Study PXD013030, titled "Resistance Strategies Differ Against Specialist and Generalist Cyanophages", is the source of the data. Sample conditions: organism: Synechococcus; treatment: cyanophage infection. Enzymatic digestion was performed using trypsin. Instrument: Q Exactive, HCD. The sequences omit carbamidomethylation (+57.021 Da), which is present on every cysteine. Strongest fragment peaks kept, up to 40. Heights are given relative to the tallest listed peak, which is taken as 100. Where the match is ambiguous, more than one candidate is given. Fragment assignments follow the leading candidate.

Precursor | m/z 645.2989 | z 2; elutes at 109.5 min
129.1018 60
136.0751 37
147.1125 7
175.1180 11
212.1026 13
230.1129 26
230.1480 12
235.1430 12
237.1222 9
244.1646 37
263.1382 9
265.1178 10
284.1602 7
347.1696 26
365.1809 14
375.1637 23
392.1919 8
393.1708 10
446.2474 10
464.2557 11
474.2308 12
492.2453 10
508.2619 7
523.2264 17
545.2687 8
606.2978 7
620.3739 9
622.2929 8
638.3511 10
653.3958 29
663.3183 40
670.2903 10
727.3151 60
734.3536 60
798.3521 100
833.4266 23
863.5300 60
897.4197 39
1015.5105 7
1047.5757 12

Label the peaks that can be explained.
175.1180: y1 +R, 523.2264: y4 +SNM[Oxidation], 670.2903: y5 +F, 727.3151: y6 +G, 798.3521: y7 +A, 897.4197: y8 +V, 230.1129: b3 +AGT, 393.1708: b4 +Y, 492.2453: b5 +V, 606.2978: y5-CH4SO, 663.3183: y6-CH4SO, 734.3536: y7-CH4SO, 833.4266: y8-CH4SO, 212.1026: b3-H2O, 375.1637: b4-H2O, 474.2308: b5-H2O, 545.2687: b6-H2O, 365.1809: a4, 235.1430: internal YV-CO, 237.1222: internal TY-CO, 263.1382: internal YV, 265.1178: internal TY, 136.0751: immonium Y

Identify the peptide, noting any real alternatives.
{"AGTYVAGFSNM[Oxidation]R": "99%"}

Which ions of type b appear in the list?
b3, b4 and b5.